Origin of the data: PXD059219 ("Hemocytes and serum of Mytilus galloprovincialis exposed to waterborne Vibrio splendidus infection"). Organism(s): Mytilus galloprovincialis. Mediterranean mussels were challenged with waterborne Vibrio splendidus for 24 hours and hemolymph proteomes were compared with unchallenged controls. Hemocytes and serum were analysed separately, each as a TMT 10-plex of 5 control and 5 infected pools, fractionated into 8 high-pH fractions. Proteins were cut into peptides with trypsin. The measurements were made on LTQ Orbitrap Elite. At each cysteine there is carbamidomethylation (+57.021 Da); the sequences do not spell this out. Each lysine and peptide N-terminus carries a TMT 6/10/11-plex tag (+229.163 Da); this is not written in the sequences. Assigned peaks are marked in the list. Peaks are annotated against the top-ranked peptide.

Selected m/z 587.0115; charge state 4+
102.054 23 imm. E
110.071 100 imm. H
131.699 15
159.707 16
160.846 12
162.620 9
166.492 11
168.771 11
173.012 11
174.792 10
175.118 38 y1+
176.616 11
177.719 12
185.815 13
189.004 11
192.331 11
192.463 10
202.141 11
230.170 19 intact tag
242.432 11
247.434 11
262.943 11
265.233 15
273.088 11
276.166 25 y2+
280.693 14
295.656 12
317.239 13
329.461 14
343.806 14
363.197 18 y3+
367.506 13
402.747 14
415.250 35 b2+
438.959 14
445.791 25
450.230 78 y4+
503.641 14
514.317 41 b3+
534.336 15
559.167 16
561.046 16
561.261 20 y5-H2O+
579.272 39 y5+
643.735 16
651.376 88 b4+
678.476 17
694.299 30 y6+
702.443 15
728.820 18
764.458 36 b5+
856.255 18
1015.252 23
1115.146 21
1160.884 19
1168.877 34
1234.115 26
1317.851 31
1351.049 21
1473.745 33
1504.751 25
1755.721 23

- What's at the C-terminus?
  R, that is, arginine.

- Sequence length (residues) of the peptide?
  Residue count: 19.

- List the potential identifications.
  {"NAVHIHM[Oxidation]SDGNDDDESSTR": "98%"}

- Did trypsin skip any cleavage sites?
  Zero.